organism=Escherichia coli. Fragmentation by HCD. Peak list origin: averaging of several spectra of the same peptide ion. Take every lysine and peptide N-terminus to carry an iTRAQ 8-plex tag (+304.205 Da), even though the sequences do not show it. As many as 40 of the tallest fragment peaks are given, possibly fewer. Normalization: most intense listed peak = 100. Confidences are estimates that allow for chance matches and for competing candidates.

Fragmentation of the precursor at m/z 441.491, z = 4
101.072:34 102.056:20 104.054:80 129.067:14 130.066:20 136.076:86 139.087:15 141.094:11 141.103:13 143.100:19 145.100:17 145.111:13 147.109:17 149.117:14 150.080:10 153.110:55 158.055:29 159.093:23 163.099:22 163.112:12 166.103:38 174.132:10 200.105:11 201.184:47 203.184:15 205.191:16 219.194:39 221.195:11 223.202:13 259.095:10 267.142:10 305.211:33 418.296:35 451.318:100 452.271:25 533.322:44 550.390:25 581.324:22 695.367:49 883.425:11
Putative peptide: FENMGAQMVK
Match probability: 0.99
Explained intensity: 34%
Bond coverage: 5 of 9
Protein match: Chaperonin GroEL (groEL, P0A6F5)
Organism: Escherichia coli
Stretches of unproven order: F1-E2, M4-G5, A6-M8
Ions assigned: 451.318 [y1], 550.390 [y2], 581.324 [b2], 695.367 [b3], 883.425 [b5], 101.072 [immonium Q], 102.056 [immonium E], 104.054 [immonium M], 305.211 [intact tag]